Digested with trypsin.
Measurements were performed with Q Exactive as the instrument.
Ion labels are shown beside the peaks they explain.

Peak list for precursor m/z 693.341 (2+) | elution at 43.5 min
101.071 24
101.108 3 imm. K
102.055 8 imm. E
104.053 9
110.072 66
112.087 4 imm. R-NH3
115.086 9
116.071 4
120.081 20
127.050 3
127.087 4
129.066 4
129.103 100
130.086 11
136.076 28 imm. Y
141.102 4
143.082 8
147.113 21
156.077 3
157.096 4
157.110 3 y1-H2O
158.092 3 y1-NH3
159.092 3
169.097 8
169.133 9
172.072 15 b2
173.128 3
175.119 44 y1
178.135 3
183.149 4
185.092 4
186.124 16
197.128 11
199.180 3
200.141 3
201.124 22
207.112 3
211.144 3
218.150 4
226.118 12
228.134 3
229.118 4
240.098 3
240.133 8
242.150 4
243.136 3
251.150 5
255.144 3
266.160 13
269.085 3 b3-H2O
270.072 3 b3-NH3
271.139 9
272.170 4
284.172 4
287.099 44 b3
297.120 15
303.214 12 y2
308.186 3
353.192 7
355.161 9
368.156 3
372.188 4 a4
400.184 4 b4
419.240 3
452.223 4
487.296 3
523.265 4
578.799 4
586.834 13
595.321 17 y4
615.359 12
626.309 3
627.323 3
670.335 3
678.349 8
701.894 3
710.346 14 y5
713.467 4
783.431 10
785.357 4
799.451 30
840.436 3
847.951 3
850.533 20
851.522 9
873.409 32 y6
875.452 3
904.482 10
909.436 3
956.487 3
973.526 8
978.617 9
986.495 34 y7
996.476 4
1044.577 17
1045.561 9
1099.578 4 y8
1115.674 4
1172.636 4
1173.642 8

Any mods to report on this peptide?
No.

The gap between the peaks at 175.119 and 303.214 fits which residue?
Between the peaks lies a gap of 128.095, matching lysine (K), for which the residue mass is 128.095.

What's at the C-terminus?
Residue: arginine (R).

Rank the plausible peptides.
GNDILYDYEKR
Estimated probability: 0.99

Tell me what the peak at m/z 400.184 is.
The ion observed at m/z 400.184 is b4. It represents the first 4 residues (GNDI), charge 1+.

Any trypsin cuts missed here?
Missed after K10; count 1.

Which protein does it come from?
Serine hydroxymethyltransferase (DPMN_127942, A0A9D4JZN4), residues 282 to 292.

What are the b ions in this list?
b2, b3 and b4.